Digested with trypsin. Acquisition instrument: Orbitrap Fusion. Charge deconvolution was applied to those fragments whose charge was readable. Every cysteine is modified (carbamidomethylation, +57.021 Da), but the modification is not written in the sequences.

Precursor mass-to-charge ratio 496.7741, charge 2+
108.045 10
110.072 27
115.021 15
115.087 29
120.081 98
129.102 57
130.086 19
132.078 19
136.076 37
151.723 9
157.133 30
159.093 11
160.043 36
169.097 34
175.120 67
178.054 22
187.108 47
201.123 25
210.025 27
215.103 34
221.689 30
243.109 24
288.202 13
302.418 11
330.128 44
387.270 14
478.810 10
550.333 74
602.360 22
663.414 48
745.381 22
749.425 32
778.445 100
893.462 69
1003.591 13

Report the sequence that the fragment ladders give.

Converting the precursor at m/z 496.7741 (2+) to neutral mass gives 991.534 Da.

y ladder as read from the C-terminus, with water plus a proton (19.018) as the base:
y1 175.120: +156.102 = R
y2 288.202: +113.082 = L/I
y3 387.270: +99.068 = V
y4 550.333: +163.063 = Y
y5 663.414: +113.081 = L/I
y6 778.445: +115.031 = D
y7 893.462: +115.017 = D
The last y ion falls 99.08 short of MH+, which corresponds to V

b series, read from the N-terminus, starting from a proton (1.007):
b2 215.103: +214.096 = a gap that may be D + V (this step gives no order)
b3 330.128: +115.025 = D

The peptide matched here is VDDIYVLR; its mass is calculated as 991.534 Da. The masses do not tell L from I, so that choice is not read from the ladders.

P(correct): 99%
Peak annotations: 175.12 (y1), 288.20 (y2), 387.27 (y3), 550.33 (y4), 663.41 (y5), 778.45 (y6), 893.46 (y7), 215.10 (b2), 330.13 (b3), 187.11 (a2), 136.08 (imm Y)